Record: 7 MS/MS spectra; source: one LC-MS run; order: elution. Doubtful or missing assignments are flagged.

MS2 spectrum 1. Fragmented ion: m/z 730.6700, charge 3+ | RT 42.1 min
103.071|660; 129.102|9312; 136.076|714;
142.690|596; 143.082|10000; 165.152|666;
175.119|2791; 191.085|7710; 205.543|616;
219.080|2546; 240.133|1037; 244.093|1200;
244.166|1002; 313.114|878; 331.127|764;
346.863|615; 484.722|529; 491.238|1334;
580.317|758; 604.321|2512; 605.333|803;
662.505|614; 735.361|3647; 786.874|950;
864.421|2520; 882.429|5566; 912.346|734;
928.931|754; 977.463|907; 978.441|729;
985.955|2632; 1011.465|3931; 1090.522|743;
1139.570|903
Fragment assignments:
175.119 → y1
191.085 → a2
219.080 → b2
244.093 → internal-NE
491.238 → y4
604.321 → y5
735.361 → y6
864.421 → y14 2+
882.429 → y7
928.931 → y15 2+
977.463 → y16-NH3 2+
985.955 → y16 2+
1011.465 → y8
1139.570 → y9
Peptide call: SMNESMKNQKEFMLMNAR isolated at M+1
Conf.: 98%
Alternative assignments: none in contention
Molecular formula: C89H149N27O29S4
Cleavages seen: 10 of 17

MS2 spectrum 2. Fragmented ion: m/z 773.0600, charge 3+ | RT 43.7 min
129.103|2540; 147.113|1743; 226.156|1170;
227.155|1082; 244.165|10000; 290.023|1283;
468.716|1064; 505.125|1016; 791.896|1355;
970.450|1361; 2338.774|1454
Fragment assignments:
129.103 → y1-H2O
147.113 → y1
226.156 → y2-H2O
244.165 → y2
791.896 → b13 2+
970.450 → b8
Peptide call: AQQEERLDEINKQFLDDPK isolated at M+1
Conf.: 60%
Alternative assignments: none in contention

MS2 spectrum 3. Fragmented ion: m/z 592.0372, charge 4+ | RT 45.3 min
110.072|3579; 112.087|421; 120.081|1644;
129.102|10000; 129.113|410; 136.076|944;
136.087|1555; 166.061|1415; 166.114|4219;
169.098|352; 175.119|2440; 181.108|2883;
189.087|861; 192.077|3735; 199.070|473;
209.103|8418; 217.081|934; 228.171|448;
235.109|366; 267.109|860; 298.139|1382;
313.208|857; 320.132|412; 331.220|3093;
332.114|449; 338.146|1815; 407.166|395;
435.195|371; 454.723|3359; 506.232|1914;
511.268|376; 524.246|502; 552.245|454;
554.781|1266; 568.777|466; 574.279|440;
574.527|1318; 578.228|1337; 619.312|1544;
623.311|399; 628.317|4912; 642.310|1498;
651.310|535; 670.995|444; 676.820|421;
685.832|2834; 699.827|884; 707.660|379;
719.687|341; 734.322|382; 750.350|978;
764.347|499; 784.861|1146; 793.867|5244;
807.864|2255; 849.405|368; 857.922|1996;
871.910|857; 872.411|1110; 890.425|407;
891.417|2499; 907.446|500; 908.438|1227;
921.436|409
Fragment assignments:
110.072 → imm(H)
112.087 → imm(R-NH3)
120.081 → imm(F)
129.113 → imm(R)
136.076 → imm(Y)
166.114 → y2 2+
169.098 → internal-PA
175.119 → y1
181.108 → a2
189.087 → internal-ES-CO
199.070 → internal-ES-H2O
209.103 → b2
217.081 → internal-ES
228.171 → internal-VK
235.109 → internal-FS
267.109 → internal-HE
313.208 → y2-H2O
320.132 → b3-H2O
331.220 → y2
338.146 → b3
407.166 → b4-H2O
454.723 → y7 2+
506.232 → b5-H2O
511.268 → y8 2+
524.246 → b5
554.781 → y9 2+
574.279 → y19 4+
578.228 → internal-PAYMD
619.312 → y10-H2O 2+
623.311 → b6
628.317 → y10 2+
676.820 → y11-H2O 2+
685.832 → y11 2+
719.687 → y18 3+
750.350 → y12 2+
807.864 → y13 2+
849.405 → b8-NH3
871.910 → y14 2+
872.411 → y14 2+ M+1
890.425 → y7-H2O
891.417 → y7-NH3
908.438 → y7
Peptide call: AHESVVKS[Formyl]EDFSLPAYMDRR
Conf.: 45%
Alternative assignments: AHES[Formyl]VVKSEDFSLPAYMDRR (confidence 15%); AHESVVK[Formyl]SEDFSLPAYMDRR (confidence 15%); AHESVVKSEDFS[Formyl]LPAYMDRR (confidence 5%)
The site of the modification is ambiguous.

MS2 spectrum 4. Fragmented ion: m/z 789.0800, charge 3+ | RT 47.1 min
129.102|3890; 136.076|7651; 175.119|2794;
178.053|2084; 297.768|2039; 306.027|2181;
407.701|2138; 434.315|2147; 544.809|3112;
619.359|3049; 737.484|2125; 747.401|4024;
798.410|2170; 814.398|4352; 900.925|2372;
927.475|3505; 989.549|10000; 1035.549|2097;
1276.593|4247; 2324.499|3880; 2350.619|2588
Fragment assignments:
136.076 → imm(Y)
175.119 → y1
407.701 → b7 2+
544.809 → y10 2+
619.359 → y5
747.401 → y6
814.398 → b7
927.475 → b8
989.549 → y9
1276.593 → b11
Peptide call: NRVQNMALYADVGGKQFPVTR isolated at M+1
Conf.: 90%
Alternative assignments: none in contention
Molecular formula: C103H166N32O30S
Cleavages seen: 7 of 20

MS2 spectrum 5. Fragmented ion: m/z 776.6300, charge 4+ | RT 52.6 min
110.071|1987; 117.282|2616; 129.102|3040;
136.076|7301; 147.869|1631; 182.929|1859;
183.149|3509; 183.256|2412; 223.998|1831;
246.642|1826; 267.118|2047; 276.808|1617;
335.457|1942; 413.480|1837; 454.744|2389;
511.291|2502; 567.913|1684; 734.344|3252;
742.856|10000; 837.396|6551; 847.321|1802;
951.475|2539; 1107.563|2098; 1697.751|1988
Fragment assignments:
110.071 → imm(H)
136.076 → imm(Y)
454.744 → b7 2+
511.291 → b8 2+
734.344 → y12-NH3 2+
742.856 → y12 2+
837.396 → y6
Peptide call: KYKVEYPIMYSTDPENGHIFNC[Carbamidomethyl]IQR isolated at M+1
Conf.: 60%
Alternative assignments: none in contention

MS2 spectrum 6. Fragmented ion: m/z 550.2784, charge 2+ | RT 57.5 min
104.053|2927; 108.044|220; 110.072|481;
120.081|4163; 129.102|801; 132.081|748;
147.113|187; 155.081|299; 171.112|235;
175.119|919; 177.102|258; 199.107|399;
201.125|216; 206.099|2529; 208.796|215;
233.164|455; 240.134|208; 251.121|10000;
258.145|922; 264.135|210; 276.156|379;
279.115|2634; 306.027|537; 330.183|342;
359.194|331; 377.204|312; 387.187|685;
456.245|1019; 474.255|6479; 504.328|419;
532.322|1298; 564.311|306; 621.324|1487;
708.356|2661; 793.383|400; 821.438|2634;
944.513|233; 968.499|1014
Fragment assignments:
104.053 → imm(M)
120.081 → imm(F)
129.102 → y1-H2O
147.113 → y1
171.112 → internal-PT-CO
199.107 → internal-PT
201.125 → internal-LS
251.121 → a2
258.145 → y2-H2O
276.156 → y2
279.115 → b2
359.194 → y3-H2O
377.204 → y3
456.245 → y4-H2O
474.255 → y4
621.324 → y5
708.356 → y6
821.438 → y7
968.499 → y8
Peptide call: MFLSFPTT[Formyl]K
Conf.: 90%
Alternative assignments: none in contention
Molecular formula: C52H78N10O14S
Cleavages seen: 8 of 8

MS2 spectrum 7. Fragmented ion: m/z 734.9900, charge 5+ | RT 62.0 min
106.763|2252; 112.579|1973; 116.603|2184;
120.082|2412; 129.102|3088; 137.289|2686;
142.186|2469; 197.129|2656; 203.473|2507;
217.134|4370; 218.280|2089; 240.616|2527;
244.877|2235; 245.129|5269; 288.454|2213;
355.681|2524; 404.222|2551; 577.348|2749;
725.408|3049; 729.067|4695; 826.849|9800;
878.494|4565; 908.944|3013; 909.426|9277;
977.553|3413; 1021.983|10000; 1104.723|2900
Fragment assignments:
120.082 → imm(F)
129.102 → y1-H2O
577.348 → b6
878.494 → b9
908.944 → y16 2+
977.553 → b10
1021.983 → y18 2+
Peptide call: AVVHGILMGVPVPFPIPEPDGC[Carbamidomethyl]KSGINC[Carbamidomethyl]PIQKDK isolated at M+1
Conf.: 60%
Alternative assignments: none in contention

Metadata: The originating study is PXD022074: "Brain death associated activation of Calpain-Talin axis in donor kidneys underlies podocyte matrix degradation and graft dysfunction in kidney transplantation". The specimen is from Homo sapiens. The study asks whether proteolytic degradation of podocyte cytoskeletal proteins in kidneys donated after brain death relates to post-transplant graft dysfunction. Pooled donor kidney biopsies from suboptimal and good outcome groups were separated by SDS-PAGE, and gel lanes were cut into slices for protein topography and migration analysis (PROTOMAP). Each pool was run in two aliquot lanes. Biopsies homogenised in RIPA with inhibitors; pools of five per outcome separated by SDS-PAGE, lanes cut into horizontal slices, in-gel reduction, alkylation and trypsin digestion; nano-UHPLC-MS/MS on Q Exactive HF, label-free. Sample details: run type: fraction series; material: kidney cortex biopsy, pooled; fraction: gel slice 22. Digestion was done with trypsin. Measurements were performed with Q Exactive HF as the instrument.